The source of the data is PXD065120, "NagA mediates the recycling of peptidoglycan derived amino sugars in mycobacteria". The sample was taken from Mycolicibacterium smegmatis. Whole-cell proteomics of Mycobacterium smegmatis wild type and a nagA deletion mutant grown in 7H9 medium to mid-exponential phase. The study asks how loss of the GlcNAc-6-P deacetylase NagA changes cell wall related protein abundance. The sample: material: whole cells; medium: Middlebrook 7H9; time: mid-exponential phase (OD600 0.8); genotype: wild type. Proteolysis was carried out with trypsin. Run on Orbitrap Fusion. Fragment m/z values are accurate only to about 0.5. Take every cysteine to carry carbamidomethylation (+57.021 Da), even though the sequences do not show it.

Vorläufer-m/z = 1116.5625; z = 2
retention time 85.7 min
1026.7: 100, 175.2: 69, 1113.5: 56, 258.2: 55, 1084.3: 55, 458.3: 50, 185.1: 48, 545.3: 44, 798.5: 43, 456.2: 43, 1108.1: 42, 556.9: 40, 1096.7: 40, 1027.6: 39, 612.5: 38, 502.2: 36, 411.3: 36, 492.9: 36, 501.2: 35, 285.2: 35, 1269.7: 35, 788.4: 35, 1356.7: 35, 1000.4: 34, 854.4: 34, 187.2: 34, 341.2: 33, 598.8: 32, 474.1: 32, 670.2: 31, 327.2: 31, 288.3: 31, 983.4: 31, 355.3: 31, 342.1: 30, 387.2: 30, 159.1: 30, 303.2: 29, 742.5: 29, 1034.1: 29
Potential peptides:
  MASSGIEVTSGVLSDEVAGGPLR, probability 90%
Modifications: none | Chemical formula: C93H158N26O35S | Calculated mass: 2231.1104 Da | Error: +0.0 ppm | Residues whose order the peaks leave open: M1-T9, G11-V12, S14-D15, E16-P21
Peak labels: y1 (175.2), b2-H2O (185.1), y2 (288.3), y8 (798.5), y10 (1000.4), y11 (1113.5), y13 (1269.7), y14 (1356.7)